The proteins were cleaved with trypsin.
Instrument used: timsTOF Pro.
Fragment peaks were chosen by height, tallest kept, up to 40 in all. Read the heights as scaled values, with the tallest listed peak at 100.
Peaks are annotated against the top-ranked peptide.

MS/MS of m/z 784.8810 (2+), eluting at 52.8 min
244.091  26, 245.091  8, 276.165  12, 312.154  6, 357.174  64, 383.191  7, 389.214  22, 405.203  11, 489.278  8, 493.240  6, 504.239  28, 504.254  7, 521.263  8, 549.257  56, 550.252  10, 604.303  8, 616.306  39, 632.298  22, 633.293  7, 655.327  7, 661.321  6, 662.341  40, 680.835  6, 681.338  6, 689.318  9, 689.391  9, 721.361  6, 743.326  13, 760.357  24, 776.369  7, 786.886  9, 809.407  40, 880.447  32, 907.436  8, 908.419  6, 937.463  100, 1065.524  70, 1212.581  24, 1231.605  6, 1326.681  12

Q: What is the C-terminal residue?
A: Arginine (R)

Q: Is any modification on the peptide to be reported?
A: The answer is no.

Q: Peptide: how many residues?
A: Residues: 14.

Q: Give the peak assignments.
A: 244.091 b2 | 276.165 y2 | 357.174 b3 | 389.214 QLF internal | 405.203 y3 | 504.239 b4 | 549.257 y5 | 604.303 a5 | 632.298 b5 | 661.321 a6 | 662.341 y6 | 689.318 b6 | 743.326 b7-NH3 | 760.357 b7 | 776.369 p-NH3++ | 809.407 y7 | 880.447 y8 | 937.463 y9 | 1065.524 y10 | 1212.581 y11

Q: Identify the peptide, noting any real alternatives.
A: DQLFQGAFLGSETR [99%]